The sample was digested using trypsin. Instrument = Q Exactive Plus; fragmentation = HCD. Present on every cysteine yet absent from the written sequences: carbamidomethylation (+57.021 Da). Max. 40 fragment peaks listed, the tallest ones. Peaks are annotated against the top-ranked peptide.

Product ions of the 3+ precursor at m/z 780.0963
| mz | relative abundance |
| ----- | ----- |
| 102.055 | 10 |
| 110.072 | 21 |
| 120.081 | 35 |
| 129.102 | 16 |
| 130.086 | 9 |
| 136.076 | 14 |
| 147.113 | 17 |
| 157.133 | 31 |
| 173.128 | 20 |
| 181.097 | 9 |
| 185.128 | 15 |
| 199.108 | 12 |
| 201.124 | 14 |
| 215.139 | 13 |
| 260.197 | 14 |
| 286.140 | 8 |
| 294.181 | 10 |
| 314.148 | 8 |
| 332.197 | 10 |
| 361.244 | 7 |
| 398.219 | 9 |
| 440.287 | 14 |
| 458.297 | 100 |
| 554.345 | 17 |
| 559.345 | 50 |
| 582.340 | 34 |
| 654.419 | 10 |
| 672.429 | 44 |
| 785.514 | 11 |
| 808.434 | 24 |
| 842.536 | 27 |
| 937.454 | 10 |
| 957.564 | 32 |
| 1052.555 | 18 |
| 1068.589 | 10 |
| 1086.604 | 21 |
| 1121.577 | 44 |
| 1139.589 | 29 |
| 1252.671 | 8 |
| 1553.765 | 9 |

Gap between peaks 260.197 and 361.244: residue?
With a residue mass of 101.048, threonine (T) matches the gap of 101.047.

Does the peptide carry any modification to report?
Yes. Reportable: deamidation on N13.

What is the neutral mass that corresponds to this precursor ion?
The value is 2337.267 Da, the product of (m/z − 1.00728) and 3.

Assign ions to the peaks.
[(147.113, "y1"), (260.197, "y2"), (361.244, "y3"), (458.297, "y4"), (559.345, "y5"), (672.429, "y6"), (785.514, "y7"), (842.536, "y8"), (957.564, "y9"), (1086.604, "y10"), (185.128, "b2"), (332.197, "b3"), (582.340, "b5"), (808.434, "b7"), (1052.555, "b9"), (1139.589, "b10"), (1252.671, "b11"), (1553.765, "b14"), (129.102, "y1-H2O"), (130.086, "y1-NH3"), (440.287, "y4-H2O"), (654.419, "y6-H2O"), (1068.589, "y10-H2O"), (1121.577, "b10-H2O"), (157.133, "a2"), (554.345, "a5"), (173.128, "internal SI-CO"), (181.097, "internal TP-H2O"), (199.108, "internal TP"), (201.124, "internal SI"), (215.139, "internal LT"), (286.140, "internal N[Deamidated]GL"), (398.219, "internal FLH"), (102.055, "immonium E"), (110.072, "immonium H"), (120.081, "immonium F")]

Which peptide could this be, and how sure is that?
{"AIFLHPEPFSIEN[Deamidated]GLLTPTLK": "99%"}

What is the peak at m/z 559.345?
Ion y5 is the peak at m/z 559.345: the last 5 residues (TPTLK), charge 1+.

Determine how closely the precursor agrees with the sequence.
Error +2.2 ppm vs. calculated m/z 780.0946.

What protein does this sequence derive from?
Long-chain-fatty-acid--CoA ligase 5 (ACSL5, Q9ULC5), residues 640 to 660.